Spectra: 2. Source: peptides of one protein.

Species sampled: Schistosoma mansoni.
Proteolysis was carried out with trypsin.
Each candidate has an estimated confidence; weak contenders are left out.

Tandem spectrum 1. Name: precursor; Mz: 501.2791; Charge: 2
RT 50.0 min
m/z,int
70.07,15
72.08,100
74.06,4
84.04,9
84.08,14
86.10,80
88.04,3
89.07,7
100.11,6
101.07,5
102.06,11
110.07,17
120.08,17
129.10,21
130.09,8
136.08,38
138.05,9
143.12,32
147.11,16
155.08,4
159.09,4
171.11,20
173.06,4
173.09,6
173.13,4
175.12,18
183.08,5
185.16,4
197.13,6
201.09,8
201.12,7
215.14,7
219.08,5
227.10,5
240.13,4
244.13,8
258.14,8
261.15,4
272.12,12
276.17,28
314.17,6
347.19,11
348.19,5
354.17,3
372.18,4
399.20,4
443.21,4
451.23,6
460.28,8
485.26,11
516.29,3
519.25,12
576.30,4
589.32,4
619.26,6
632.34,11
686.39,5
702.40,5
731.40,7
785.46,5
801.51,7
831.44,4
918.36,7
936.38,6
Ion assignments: y(1) (147.11); y(3) (347.19); y(4) (460.28); y(5) (589.32); y(6) (702.40); y(7) (831.44); b(2) (171.11); y(1)-H2O (129.10); y(1)-NH3 (130.09); y(2)-H2O (258.14); a(2) (143.12); internal AE-CO (173.09); internal AE-H2O (183.08); internal AE (201.09); internal AEL (314.17); internal ELE-H2O (354.17); internal ELE (372.18); internal AELE (443.21); Imm-V (72.08); Imm-E-H2O (84.04); Imm-K-NH3 (84.08); Imm-L/I (86.10); Imm-E (102.06)
Candidate: VAELELAEK (firm)

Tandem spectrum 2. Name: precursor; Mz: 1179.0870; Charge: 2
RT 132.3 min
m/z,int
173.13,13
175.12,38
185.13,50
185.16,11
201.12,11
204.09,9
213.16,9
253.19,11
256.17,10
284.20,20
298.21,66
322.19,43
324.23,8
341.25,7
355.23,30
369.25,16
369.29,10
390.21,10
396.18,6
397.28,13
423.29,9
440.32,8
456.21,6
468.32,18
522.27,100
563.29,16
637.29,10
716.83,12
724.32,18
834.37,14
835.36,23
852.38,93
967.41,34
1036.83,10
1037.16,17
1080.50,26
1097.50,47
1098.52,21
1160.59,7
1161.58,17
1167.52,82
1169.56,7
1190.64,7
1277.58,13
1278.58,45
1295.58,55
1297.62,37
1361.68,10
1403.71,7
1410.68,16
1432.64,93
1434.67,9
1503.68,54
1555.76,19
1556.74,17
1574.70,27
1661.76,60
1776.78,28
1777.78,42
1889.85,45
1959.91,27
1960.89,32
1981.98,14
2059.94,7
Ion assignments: y(1) (175.12); y(2) (322.19); y(4) (522.27); y(5) (637.29); y(6) (724.32); y(7) (852.38); y(8) (967.41); y(9) (1080.50); y(10) (1167.52); y(11) (1295.58); y(12) (1432.64); y(12)^2 (716.83); y(13) (1503.68); y(14) (1574.70); y(15) (1661.76); y(16) (1776.78); y(17) (1889.85); y(18) (1960.89); y(19) (2059.94); b(2) (185.13); b(3) (298.21); b(4) (397.28); b(5) (468.32); b(12) (1190.64); y(7)-H2O (834.37); y(7)-NH3 (835.36); y(11)-H2O (1277.58); y(11)-NH3 (1278.58); a(4) (369.29); a(5) (440.32); internal SL-CO (173.13); internal LV-CO (185.16); internal SL (201.12); internal LV (213.16); internal ALV (284.20); internal ALVA (355.23); y(16)+i (1777.78)
Candidate: LALVALDSAAHQSLDQSDAEFR (firm)

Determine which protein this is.
T-complex protein 1 subunit beta (G4VQK1).

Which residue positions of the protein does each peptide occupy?
LALVALDSAAHQSLDQSDAEFR (87-108), VAELELAEK (216-224).

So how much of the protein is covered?
A total of 31 of 485 residues (6%).